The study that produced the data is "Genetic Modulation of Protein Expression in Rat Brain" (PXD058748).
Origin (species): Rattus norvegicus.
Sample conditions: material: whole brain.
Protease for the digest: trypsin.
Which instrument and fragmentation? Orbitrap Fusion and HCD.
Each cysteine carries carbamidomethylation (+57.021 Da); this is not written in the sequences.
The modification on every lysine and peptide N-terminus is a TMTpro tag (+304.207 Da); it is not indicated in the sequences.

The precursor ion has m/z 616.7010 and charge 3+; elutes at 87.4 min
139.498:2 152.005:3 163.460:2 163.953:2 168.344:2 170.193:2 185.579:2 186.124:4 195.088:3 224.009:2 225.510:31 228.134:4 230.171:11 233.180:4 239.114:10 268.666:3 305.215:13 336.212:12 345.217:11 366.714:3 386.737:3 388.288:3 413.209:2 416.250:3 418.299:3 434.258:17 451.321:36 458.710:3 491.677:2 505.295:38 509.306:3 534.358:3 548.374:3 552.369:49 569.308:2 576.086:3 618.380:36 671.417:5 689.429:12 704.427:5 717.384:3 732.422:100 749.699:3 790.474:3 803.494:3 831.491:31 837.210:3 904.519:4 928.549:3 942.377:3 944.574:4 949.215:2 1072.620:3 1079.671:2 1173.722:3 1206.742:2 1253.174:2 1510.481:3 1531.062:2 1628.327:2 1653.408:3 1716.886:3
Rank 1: EALNVINTHTK
Conf.: 0.99
Modified residues: only the fixed ones
Formula: C69[13C]14H140N18[15N]4O24
Explained intensity: 74%
Backbone bonds with an ion: 10 of 10
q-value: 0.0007
Observed mass: 1847.081 Da
Ion assignments:
  228.134 internal LN
  239.114 internal TH
  305.215 cleaved tag
  336.212 y3-H2O(2+)
  345.217 y3(2+)
  386.737 y4-H2O(2+)
  434.258 b1
  451.321 y1
  505.295 b2
  509.306 y6(2+)
  534.358 y2-H2O
  552.369 y2
  618.380 b3
  671.417 y3-H2O
  689.429 y3
  704.427 a4
  732.422 b4
  790.474 y4
  803.494 a5
  831.491 b5
  904.519 y5
  944.574 b6